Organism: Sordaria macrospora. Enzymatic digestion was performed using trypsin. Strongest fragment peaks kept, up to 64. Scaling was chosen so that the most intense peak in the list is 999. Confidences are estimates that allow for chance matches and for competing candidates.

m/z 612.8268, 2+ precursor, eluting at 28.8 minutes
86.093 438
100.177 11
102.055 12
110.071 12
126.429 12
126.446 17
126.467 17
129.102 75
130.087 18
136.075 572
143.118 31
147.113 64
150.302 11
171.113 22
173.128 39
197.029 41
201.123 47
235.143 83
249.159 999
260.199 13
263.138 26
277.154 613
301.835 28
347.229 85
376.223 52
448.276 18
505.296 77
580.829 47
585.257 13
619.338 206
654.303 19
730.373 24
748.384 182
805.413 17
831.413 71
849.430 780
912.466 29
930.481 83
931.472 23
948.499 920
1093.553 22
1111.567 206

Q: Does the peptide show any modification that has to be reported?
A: No reportable modification.

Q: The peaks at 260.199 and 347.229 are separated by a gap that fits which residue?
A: The gap amounts to 87.030; the matching residue is serine (S) at residue mass 87.032.

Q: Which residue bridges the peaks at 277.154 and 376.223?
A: The gap comes to 99.069. The residue that fits is valine (V), residue mass 99.068.

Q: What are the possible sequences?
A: IYVTENGTSLK [high, 99%]

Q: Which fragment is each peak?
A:
y1	147.113
y2	260.199
y3	347.229
y4	448.276
y5	505.296
y6	619.338
y7	748.384
y8	849.430
y9	948.499
y10	1111.567
b2	277.154
b3	376.223
y1-H2O	129.102
y1-NH3	130.087
y7-H2O	730.373
y8-H2O	831.413
y9-H2O	930.481
y9-NH3	931.472
y10-H2O	1093.553
a2	249.159
int. VT-CO	173.128
int. VT	201.123
int. YV-CO	235.143
int. YV	263.138
imm(E)	102.055
imm(Y)	136.075

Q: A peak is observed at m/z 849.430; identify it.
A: m/z 849.430, ion y8, the last 8 residues (TENGTSLK), charge 1+.

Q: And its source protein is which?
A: beta-glucosidase (SMACR_02293, A0A8S8ZHS7), residues 373 to 383.

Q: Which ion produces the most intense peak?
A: At m/z 249.159: a2, corresponding to the first 2 residues (IY), charge 1+, minus CO.